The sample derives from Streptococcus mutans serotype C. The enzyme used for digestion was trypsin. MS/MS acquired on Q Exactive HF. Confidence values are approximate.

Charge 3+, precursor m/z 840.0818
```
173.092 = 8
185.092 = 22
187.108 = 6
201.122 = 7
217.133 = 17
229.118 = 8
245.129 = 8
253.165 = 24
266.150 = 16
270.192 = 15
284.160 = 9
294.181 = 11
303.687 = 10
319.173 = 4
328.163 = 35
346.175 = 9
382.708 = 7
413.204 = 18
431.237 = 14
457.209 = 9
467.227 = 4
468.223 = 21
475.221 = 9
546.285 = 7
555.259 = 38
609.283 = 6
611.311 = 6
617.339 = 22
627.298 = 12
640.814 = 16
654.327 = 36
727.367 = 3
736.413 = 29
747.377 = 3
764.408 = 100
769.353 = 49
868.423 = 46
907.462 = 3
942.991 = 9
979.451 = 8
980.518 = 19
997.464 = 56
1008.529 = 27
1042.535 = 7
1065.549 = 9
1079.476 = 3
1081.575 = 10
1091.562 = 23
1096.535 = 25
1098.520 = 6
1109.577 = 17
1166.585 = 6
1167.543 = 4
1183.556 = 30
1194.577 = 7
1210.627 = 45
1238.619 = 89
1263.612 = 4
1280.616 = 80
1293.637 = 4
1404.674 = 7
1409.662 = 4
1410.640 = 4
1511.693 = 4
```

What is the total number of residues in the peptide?
Its length is 21 residues.

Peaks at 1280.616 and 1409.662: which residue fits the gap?
A gap of 129.046 fits glutamate (E), residue mass 129.043.

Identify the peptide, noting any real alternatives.
LRPSYFPFTEPSVEVDVSC(+71.04)FK, probability 90%

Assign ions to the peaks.
185.09 PS internal, 187.11 SV internal, 201.12 VE-CO internal, 217.13 FP-CO internal, 229.12 VE internal, 245.13 FP internal, 253.17 b(2)-NH3, 266.15 PSV-H2O internal, 270.19 b(2), 284.16 PSV internal, 294.18 y(2), 328.16 PFT-H2O internal, 346.18 PFT internal, 382.71 b(6)++, 413.20 EPSV internal, 431.24 b(7)++, 468.22 y(3), 475.22 PFTE internal, 546.29 b(9)-H2O++, 555.26 y(4), 617.34 b(5), 627.30 PSVEVD internal, 640.81 y(11)++, 654.33 y(5), 736.41 a(6), 747.38 b(6)-NH3, 764.41 b(6), 769.35 y(6), 868.42 y(7), 979.45 y(8)-H2O, 997.46 y(8), 1008.53 b(8), 1081.58 a(9), 1091.56 b(9)-H2O, 1096.54 y(9), 1109.58 b(9), 1183.56 y(10), 1210.63 a(10), 1238.62 b(10), 1280.62 y(11), 1409.66 y(12)

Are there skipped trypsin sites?
Missed sites: 0.

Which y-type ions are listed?
y2, y3, y4, y5, y6, y7, y8, y9, y10, y11 and y12.

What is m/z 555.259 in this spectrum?
The peak at m/z 555.259 comes from y(4), that is, the last 4 residues (SCFK), charge 1+.

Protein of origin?
Phenylalanine--tRNA ligase alpha subunit (pheS, Q8CWX1), residues 252 to 272.